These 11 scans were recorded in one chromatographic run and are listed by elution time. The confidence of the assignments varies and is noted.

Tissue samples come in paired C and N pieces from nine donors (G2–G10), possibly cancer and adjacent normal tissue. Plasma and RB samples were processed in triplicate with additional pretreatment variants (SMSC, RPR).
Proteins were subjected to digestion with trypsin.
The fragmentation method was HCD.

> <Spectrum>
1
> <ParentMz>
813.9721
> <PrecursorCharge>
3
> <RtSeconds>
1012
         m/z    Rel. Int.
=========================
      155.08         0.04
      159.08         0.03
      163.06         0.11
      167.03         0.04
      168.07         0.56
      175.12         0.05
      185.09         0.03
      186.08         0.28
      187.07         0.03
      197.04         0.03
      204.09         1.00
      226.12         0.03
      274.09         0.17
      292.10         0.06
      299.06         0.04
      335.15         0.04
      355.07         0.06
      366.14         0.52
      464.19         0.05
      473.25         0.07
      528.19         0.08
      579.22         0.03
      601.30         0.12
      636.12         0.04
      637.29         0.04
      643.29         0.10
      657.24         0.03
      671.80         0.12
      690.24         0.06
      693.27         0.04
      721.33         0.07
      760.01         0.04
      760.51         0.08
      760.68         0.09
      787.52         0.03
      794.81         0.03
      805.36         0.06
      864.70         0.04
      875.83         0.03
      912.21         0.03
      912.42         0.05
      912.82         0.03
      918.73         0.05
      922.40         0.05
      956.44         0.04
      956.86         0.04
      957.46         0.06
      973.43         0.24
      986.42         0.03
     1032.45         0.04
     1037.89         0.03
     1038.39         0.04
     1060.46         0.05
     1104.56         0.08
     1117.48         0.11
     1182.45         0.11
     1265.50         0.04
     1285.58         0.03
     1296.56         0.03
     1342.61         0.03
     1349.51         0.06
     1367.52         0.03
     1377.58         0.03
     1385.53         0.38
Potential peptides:
1. NC(cam)TDIDEC(cam)R plus an N-glycan near 1257 Da; its composition is open [fairly high]
Observed mass: 2438.894 Da
Labelled peaks:
168.07 → HexNAc-2H2O
175.12 → y1
186.08 → HexNAc-H2O
204.09 → HexNAc
335.15 → y2
366.14 → HexHexNAc
464.19 → y3
528.19 → Hex2HexNAc
579.22 → y4
693.27 → Y1^2+
794.81 → Y2^2+
875.83 → Y3^2+
956.86 → Y4^2+
1037.89 → Y5^2+
1038.39 → Y5^2+ 13C
1182.45 → Y0
1385.53 → Y1

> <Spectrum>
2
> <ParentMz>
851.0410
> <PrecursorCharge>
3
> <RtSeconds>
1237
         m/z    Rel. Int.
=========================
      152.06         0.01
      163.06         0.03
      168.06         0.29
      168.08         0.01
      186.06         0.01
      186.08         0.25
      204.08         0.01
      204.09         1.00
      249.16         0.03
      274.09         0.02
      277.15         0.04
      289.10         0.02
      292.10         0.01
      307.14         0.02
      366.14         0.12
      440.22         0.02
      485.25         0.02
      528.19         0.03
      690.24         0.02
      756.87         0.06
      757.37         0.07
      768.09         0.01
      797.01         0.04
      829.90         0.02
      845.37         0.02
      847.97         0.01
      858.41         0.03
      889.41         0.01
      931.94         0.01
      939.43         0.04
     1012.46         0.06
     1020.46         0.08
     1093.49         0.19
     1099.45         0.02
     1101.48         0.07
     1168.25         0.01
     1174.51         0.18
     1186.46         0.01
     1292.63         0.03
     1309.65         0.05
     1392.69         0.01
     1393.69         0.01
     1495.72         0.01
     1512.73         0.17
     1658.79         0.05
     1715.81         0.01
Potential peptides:
1. YLYLASNHSNK, glycosylated (about 1241 Da of glycan, composition uncertain) [fairly high]
Observed mass: 2550.101 Da
Labelled peaks:
168.06 → HexNAc-2H2O
186.08 → HexNAc-H2O
204.09 → HexNAc
249.16 → a2
277.15 → b2
366.14 → HexHexNAc
440.22 → b3
485.25 → y4
528.19 → Hex2HexNAc
756.87 → Y1^2+
757.37 → y7
829.90 → Y1+Fuc^2+
858.41 → Y2^2+
939.43 → Y3^2+
1020.46 → Y4^2+
1101.48 → Y5^2+
1309.65 → Y0
1512.73 → Y1
1658.79 → Y1+Fuc
1715.81 → Y2

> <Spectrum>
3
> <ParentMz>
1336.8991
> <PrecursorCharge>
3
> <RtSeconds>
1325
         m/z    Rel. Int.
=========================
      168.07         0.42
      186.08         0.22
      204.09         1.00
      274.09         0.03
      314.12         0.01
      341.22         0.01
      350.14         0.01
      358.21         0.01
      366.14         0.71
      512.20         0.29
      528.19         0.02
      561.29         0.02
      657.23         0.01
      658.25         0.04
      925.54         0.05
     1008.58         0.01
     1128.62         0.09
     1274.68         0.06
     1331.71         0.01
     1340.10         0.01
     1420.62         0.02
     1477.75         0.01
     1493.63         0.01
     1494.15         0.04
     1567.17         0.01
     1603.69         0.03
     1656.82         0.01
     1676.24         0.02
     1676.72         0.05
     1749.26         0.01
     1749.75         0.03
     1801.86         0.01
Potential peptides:
1. LLNINPNK, glycosylated (about 3082 Da of glycan, composition uncertain), taking the precursor as the M+1 isotope peak [fairly high]
Observed mass: 4007.675 Da
Labelled peaks:
168.07 → HexNAc-2H2O
186.08 → HexNAc-H2O
204.09 → HexNAc
274.09 → NeuAc-H2O
341.22 → b3
358.21 → y3
366.14 → HexHexNAc
512.20 → HexHexNAcFuc
528.19 → Hex2HexNAc
657.23 → HexHexNAcNeuAc
925.54 → Y0
1128.62 → Y1
1274.68 → Y1+Fuc
1331.71 → Y2
1477.75 → Y2+Fuc

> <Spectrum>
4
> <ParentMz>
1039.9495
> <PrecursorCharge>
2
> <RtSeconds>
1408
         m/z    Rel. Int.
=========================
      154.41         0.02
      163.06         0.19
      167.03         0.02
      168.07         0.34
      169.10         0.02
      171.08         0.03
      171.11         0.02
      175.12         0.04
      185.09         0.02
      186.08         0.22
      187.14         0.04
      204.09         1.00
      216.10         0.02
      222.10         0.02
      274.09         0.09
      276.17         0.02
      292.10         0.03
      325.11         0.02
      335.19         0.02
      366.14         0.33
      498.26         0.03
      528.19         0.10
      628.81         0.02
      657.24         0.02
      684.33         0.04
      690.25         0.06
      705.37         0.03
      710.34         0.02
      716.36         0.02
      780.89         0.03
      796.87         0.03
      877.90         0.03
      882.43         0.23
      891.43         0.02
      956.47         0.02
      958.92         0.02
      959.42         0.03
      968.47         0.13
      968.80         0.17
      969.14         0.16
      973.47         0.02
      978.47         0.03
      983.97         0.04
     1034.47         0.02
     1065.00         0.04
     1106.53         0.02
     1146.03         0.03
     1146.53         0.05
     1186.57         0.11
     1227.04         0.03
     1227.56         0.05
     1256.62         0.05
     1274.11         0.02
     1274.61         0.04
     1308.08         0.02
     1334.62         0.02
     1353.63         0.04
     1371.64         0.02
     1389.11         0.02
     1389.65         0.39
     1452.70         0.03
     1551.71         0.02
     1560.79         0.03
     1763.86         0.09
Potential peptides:
1. NTTSVWYTSK carrying about 892 Da of N-glycan of unsettled composition [fairly high]
Observed mass: 2077.884 Da
Labelled peaks:
168.07 → HexNAc-2H2O
186.08 → HexNAc-H2O
204.09 → HexNAc
216.10 → b2
335.19 → y3
366.14 → HexHexNAc
498.26 → y4
528.19 → Hex2HexNAc
684.33 → y5
796.87 → Y2^2+
877.90 → Y3^2+
958.92 → Y4^2+
959.42 → Y4^2+ 13C
1186.57 → Y0
1389.65 → Y1

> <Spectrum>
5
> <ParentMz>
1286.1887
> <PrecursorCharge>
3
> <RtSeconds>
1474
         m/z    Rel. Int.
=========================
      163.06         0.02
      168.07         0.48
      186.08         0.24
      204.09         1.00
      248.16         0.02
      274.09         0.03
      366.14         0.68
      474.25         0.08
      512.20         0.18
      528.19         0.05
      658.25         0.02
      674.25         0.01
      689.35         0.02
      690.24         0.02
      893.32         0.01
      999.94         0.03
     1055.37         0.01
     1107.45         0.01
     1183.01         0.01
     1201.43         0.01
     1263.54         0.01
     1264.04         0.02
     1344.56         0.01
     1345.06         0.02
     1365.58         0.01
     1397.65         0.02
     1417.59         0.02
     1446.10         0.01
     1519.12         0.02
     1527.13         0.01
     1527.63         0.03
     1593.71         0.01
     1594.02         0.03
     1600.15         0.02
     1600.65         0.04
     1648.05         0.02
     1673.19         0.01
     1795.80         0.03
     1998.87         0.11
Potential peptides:
1. DLDTDFTNNASQPETK with an N-glycan of about 2061 Da, composition not settled [fairly high]
Observed mass: 3855.544 Da
Labelled peaks:
168.07 → HexNAc-2H2O
186.08 → HexNAc-H2O
204.09 → HexNAc
248.16 → y2
366.14 → HexHexNAc
474.25 → y4
512.20 → HexHexNAcFuc
528.19 → Hex2HexNAc
689.35 → y6
999.94 → Y1^2+
1107.45 → b10
1263.54 → Y4^2+
1264.04 → Y4^2+ 13C
1344.56 → Y5^2+
1345.06 → Y5^2+ 13C
1795.80 → Y0
1998.87 → Y1

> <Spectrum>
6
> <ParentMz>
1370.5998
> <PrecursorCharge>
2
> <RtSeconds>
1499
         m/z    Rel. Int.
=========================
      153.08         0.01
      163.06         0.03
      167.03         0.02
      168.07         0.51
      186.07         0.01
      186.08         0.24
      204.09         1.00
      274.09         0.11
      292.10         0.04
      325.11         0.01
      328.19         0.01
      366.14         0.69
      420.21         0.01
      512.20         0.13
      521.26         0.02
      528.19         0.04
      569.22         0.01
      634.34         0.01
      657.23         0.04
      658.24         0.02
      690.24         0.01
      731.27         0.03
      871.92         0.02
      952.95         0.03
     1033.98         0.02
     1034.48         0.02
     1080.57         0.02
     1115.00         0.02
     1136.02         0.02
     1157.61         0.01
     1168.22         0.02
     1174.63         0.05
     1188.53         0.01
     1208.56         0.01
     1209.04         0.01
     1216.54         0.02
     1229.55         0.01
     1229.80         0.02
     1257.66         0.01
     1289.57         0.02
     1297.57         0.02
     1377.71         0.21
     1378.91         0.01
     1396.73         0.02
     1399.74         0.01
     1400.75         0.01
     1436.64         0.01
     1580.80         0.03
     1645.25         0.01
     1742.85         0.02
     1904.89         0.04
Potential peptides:
1. IVDVNLTSEGK, glycosylated (about 1566 Da of glycan, composition uncertain) [fairly high]
Observed mass: 2739.185 Da
Labelled peaks:
168.07 → HexNAc-2H2O
186.08 → HexNAc-H2O
204.09 → HexNAc
328.19 → b3
366.14 → HexHexNAc
420.21 → y4
512.20 → HexHexNAcFuc
521.26 → y5
528.19 → Hex2HexNAc
634.34 → y6
871.92 → Y3^2+
952.95 → Y4^2+
1033.98 → Y5^2+
1034.48 → Y5^2+ 13C
1174.63 → Y0
1377.71 → Y1
1580.80 → Y2
1742.85 → Y3
1904.89 → Y4

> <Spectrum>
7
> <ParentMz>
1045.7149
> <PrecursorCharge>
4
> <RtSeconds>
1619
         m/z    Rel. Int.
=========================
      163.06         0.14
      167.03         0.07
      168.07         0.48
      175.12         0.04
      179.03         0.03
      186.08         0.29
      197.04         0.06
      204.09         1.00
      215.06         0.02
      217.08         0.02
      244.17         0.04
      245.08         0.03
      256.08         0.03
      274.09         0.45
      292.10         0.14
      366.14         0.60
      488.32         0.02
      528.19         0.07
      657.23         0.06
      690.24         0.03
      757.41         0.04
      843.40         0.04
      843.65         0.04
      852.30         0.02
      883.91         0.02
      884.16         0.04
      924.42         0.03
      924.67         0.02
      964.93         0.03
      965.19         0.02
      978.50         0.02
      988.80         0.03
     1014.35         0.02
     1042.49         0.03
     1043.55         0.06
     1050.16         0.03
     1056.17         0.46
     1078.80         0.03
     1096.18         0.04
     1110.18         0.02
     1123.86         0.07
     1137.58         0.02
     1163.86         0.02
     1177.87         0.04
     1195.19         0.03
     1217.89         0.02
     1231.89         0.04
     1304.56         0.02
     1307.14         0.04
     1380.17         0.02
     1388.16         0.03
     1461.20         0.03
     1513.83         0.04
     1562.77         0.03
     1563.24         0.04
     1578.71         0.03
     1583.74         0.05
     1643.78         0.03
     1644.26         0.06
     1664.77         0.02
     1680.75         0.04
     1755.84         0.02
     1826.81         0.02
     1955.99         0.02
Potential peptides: no peptide assigned
Observed mass: 4178.830 Da

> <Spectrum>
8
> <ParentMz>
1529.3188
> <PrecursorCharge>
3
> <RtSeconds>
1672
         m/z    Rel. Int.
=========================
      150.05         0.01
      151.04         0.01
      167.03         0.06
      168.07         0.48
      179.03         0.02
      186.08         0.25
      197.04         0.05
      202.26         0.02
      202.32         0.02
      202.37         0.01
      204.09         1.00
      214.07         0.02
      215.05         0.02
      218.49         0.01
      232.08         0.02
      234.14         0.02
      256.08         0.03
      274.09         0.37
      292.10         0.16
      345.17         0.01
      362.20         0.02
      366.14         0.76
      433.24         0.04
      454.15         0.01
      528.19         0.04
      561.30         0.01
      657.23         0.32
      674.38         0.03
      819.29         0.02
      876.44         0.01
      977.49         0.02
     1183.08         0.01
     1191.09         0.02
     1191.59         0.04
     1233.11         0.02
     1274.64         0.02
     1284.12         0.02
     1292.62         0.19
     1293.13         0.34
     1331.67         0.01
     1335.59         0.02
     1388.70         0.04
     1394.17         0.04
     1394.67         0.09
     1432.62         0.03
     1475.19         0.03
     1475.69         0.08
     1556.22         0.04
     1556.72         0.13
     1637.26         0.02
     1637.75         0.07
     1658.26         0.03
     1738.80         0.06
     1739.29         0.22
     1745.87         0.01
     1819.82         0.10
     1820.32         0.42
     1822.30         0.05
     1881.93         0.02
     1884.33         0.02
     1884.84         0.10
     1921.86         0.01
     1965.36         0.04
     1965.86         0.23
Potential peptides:
1. NN(HexNAc4Hex5NeuAc2)ATVHEQVGGPSLTSDLQAQSK [fairly high]
Modifications: an N-glycan of composition HexNAc4Hex5NeuAc2 on N2
Chemical formula: C182H297N37O99
Precursor error: +0.1 ppm
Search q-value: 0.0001
Observed mass: 4584.935 Da
Labelled peaks:
168.07 → HexNAc-2H2O
186.08 → HexNAc-H2O
204.09 → HexNAc
234.14 → y2
274.09 → NeuAc-H2O
292.10 → NeuAc
345.17 → y3-NH3
362.20 → y3
366.14 → HexHexNAc
433.24 → y4
528.19 → Hex2HexNAc
561.30 → y5
657.23 → HexHexNAcNeuAc
674.38 → y6
876.44 → y8
977.49 → y9
1191.09 → Y0^2+
1191.59 → Y0^2+ 13C
1292.62 → Y1^2+
1293.13 → Y1^2+ 13C
1331.67 → y13
1388.70 → y14
1394.17 → Y2^2+
1394.67 → Y2^2+ 13C
1475.19 → Y3^2+
1475.69 → Y3^2+ 13C
1556.22 → Y4^2+
1556.72 → Y4^2+ 13C
1637.26 → Y5^2+
1637.75 → Y5^2+ 13C
1881.93 → y18

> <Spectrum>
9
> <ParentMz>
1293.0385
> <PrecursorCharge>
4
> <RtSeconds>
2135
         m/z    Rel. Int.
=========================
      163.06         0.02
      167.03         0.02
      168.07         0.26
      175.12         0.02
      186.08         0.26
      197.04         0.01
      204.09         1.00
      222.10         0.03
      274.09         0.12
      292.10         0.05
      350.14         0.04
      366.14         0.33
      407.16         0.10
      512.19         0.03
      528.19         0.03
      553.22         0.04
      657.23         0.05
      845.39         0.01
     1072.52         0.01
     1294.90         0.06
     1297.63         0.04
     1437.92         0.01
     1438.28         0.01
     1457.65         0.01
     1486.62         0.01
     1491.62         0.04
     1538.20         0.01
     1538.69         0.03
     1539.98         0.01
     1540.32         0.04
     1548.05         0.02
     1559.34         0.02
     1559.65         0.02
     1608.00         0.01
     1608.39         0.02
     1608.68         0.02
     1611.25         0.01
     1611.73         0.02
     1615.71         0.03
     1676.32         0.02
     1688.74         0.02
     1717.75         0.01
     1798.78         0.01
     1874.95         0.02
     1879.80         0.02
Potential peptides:
1. LC(cam)HTHGWN(HexNAc6Hex3Fuc1NeuAc1)ETSEFMPQGAVFSC(cam)LYR [fairly high]
Modifications: carbamidomethylation on C2, an N-glycan of composition HexNAc6Hex3Fuc1NeuAc1 on N8 and carbamidomethylation on C22
Chemical formula: C216H326N44O96S3
Precursor error: +2.1 ppm
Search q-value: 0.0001
Observed mass: 5168.125 Da
Labelled peaks:
168.07 → HexNAc-2H2O
175.12 → y1
186.08 → HexNAc-H2O
204.09 → HexNAc
274.09 → NeuAc-H2O
292.10 → NeuAc
366.14 → HexHexNAc
512.19 → HexHexNAcFuc
528.19 → Hex2HexNAc
657.23 → HexHexNAcNeuAc
845.39 → y6
1072.52 → y9
1297.63 → y11
1615.71 → Y1^2+
1688.74 → Y1+Fuc^2+

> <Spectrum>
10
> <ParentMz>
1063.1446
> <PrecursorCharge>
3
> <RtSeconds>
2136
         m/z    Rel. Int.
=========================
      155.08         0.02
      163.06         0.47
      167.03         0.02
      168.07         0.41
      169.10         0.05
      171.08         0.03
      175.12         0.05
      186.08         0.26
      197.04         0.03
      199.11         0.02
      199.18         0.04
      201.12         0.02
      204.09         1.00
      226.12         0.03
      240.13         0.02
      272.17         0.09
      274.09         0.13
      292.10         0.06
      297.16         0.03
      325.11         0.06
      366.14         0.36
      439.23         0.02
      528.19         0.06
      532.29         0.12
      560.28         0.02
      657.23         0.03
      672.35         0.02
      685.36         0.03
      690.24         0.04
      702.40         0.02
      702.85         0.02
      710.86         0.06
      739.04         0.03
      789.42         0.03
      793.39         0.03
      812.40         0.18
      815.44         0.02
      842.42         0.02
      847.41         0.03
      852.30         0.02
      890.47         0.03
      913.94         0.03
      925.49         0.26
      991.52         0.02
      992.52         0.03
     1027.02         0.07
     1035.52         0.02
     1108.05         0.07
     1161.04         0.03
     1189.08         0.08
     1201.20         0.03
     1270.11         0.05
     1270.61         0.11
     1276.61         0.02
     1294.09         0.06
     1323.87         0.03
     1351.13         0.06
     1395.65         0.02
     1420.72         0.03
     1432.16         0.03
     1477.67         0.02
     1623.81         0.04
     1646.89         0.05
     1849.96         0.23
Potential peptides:
1. LLPAFNTTSGLPYPR carrying about 1541 Da of N-glycan of unsettled composition [fairly high]
Observed mass: 3186.412 Da
Labelled peaks:
168.07 → HexNAc-2H2O
169.10 → int(PA)
175.12 → y1
186.08 → HexNAc-H2O
199.18 → a2
204.09 → HexNAc
272.17 → y2
366.14 → HexHexNAc
528.19 → Hex2HexNAc
532.29 → y4
710.86 → y13^2+
739.04 → Y3^3+
789.42 → y7
890.47 → y8
925.49 → Y1^2+
991.52 → y9
1027.02 → Y2^2+
1108.05 → Y3^2+
1189.08 → Y4^2+
1270.11 → Y5^2+
1270.61 → Y5^2+ 13C
1420.72 → y13
1646.89 → Y0
1849.96 → Y1

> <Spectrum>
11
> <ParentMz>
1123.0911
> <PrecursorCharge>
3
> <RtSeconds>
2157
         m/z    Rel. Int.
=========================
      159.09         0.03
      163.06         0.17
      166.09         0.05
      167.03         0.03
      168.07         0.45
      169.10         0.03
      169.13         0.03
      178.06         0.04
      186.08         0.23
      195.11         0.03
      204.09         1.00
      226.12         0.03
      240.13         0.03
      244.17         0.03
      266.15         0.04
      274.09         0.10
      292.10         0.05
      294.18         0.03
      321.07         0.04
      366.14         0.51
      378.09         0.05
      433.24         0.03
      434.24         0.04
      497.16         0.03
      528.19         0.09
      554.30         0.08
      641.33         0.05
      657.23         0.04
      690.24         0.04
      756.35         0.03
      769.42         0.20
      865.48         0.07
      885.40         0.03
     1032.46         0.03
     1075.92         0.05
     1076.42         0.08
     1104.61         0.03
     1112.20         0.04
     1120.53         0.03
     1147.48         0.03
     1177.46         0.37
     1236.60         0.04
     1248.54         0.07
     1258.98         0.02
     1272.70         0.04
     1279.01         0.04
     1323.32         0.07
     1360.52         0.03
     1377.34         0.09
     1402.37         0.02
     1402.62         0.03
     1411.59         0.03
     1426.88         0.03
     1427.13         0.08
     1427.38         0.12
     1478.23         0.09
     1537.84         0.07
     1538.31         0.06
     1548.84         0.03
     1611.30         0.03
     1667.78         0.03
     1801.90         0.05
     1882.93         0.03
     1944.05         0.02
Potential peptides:
1. C(cam)C(cam)GFTNYTDFEDSPYFK carrying about 1216 Da of N-glycan of unsettled composition [fairly high]
Observed mass: 3366.251 Da
Labelled peaks:
168.07 → HexNAc-2H2O
186.08 → HexNAc-H2O
204.09 → HexNAc
294.18 → y2
321.07 → b2
366.14 → HexHexNAc
378.09 → b3
528.19 → Hex2HexNAc
554.30 → y4
641.33 → y5
756.35 → y6
885.40 → y7
1032.46 → y8
1075.92 → Y0^2+
1076.42 → Y0^2+ 13C
1177.46 → Y1^2+
1248.54 → y10
1279.01 → Y2^2+
1411.59 → y11